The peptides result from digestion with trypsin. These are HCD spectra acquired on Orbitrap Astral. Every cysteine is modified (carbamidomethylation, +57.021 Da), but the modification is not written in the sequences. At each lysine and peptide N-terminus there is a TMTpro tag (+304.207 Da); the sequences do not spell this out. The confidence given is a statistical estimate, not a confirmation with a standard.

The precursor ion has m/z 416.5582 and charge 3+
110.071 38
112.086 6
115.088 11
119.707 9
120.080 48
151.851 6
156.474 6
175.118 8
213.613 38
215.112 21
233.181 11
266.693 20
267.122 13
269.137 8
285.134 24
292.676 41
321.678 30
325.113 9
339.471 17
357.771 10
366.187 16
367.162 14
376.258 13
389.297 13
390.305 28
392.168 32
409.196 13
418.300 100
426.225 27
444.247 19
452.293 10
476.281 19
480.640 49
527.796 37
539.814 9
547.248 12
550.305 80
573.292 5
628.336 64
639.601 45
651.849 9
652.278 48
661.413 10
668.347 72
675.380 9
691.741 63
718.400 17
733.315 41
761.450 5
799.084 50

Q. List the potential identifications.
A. LPCFHGGR
Confidence: 0.95

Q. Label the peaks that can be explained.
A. b(1)+ = 418.300, F immonium = 120.080, y(6)+ = 733.315, H immonium = 110.071, y(4)++ = 213.613, a(1)+ = 390.305, y(4)+ = 426.225, y(2)-NH3+ = 215.112, y(6)++ = 367.162, y(4)-NH3+ = 409.196, b(3)+ = 675.380, y(1)+ = 175.118, R-NH3 immonium = 112.086, y(5)+ = 573.292

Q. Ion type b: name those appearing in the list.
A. b1 and b3.

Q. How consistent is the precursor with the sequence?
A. Referenced to the computed m/z of 416.5595, the error is -3.0 ppm.

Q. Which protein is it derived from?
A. Contactin-associated protein 1 (CNTNAP1, P78357), residues 966 to 973.